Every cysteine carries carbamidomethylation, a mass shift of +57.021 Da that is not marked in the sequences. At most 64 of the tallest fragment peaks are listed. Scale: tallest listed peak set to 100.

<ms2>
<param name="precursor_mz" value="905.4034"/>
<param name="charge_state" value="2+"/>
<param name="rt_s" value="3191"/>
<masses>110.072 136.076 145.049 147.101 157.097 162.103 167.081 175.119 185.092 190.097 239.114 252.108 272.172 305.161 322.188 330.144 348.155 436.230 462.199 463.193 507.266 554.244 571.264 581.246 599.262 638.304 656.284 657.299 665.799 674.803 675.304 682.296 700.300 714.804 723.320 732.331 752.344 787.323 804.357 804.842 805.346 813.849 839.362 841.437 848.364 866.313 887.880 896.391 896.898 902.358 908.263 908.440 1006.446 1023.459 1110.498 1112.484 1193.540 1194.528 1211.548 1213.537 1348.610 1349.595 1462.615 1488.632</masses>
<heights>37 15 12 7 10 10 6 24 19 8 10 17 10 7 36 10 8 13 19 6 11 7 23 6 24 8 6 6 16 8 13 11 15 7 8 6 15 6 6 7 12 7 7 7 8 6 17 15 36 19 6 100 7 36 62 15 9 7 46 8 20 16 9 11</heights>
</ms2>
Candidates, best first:
1. PSYNHTSN(deam)GVNMANFR [99%]
Theoretical neutral mass: 1808.7900 Da | Mass error: +1.2 ppm | Intensity explained: 81% | Cleavages seen: 13 of 15 | From protein: Tektin (CHLREDRAFT_24358, A8J8F6) | Residues: 2-17 | Organism: Chlamydomonas reinhardtii
Peak identities: 175.119 y1 | 322.188 y2 | 436.230 y3 | 507.266 y4 | 638.304 y5 | 752.344 y6 | 908.440 y8 | 1023.459 y9 | 1110.498 y10 | 1211.548 y11 | 1348.610 y12 | 674.803 y12 2+ | 185.092 b2 | 348.155 b3 | 462.199 b4 | 599.262 b5 | 700.300 b6 | 787.323 b7 | 902.358 b8 | 1488.632 b14 | 305.161 y2-NH3 | 1006.446 y9-NH3 | 1193.540 y11-H2O | 1194.528 y11-NH3 | 665.799 y12-H2O 2+ | 723.320 y13-NH3 2+ | 804.357 y14-H2O 2+ | 804.842 y14-NH3 2+ | 848.364 y15-NH3 2+ | 167.081 b2-H2O | 330.144 b3-H2O | 581.246 b5-H2O | 682.296 b6-H2O | 157.097 a2 | 571.264 a5 | 896.391 prec-H2O 2+ | 896.898 prec-NH3 2+ | 239.114 internal HT | 252.108 internal NH | 110.072 H immonium | 136.076 Y immonium | 675.304 y12 2+ isotope | 805.346 y14-NH3 2+ isotope

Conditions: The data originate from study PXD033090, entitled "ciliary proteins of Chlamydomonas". The sample originates from Chlamydomonas reinhardtii. Cilia isolated by pH shock deciliation and sucrose gradient; RIPA lysis, acetone precipitation, reduction/alkylation, trypsin digestion in SDC; nano-LC C18 (EASY-nLC1200) on Q Exactive HF-X, DDA top 20 HCD; label-free quantification. The sample: strain: 21gr (CC-1690, mt+); genotype: wild type; material: cilia. Digestion protease: trypsin. Peptides were fragmented with HCD.